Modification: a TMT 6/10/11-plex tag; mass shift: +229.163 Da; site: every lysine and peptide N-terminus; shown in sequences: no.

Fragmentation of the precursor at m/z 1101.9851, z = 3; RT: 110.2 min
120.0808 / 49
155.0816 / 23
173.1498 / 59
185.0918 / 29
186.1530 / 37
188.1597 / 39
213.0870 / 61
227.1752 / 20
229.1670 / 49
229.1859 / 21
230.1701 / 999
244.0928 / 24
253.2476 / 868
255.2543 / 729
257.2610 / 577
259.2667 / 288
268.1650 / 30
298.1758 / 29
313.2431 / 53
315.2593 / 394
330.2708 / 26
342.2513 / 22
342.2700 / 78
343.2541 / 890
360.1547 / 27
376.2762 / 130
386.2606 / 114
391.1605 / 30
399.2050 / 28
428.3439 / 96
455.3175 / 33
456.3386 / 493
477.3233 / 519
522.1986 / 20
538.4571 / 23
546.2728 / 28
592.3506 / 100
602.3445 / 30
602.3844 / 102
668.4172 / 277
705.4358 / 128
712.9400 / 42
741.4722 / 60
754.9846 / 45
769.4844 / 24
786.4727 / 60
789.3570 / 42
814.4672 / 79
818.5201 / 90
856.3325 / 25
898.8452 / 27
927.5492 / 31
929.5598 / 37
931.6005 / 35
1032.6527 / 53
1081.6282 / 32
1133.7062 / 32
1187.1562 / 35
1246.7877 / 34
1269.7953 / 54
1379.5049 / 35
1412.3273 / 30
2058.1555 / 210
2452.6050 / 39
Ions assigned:
376.2762  y1
477.3233  y2
592.3506  y3
705.4358  y4
818.5201  y5
931.6005  y6
1032.6527  y7
1133.7062  y8
1246.7877  y9
343.2541  b1
456.3386  b2
668.4172  b4
1269.7953  b7
2058.1555  b14
1187.1562  b17++
315.2593  a1
428.3439  a2
155.0816  internal PG
185.0918  internal PD-CO
213.0870  internal PD
227.1752  internal LL
244.0928  internal QD
268.1650  internal PGI
360.1547  internal PDF
391.1605  internal FQD
399.2050  internal PGIM
455.3175  internal PK
522.1986  internal MFQD
546.2728  internal PGIMF
602.3844  internal FPK
814.4672  internal PDFPK
120.0808  imm. F
230.1701  tag ion
Top candidate: IIPDFPKPGIMFQDITTLLLDTK
Confidence: 0.99
Not ruled out: none close
Modified residues: only the fixed ones; Chemical formula: C147[13C]12H258N29[15N]3O40S; Calculated monoisotopic mass: 3302.9172 Da; Bond coverage: 13 of 22; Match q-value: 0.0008; Order taken from the database: P3-D4, F5-K7, P8-D14

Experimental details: Sample species: Lathyrus oleraceus subsp. oleraceus. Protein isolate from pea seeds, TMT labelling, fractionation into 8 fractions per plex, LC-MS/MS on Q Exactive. Sample details: material: seed protein isolate. Proteins were cut into peptides with trypsin. These spectra were measured on Q Exactive.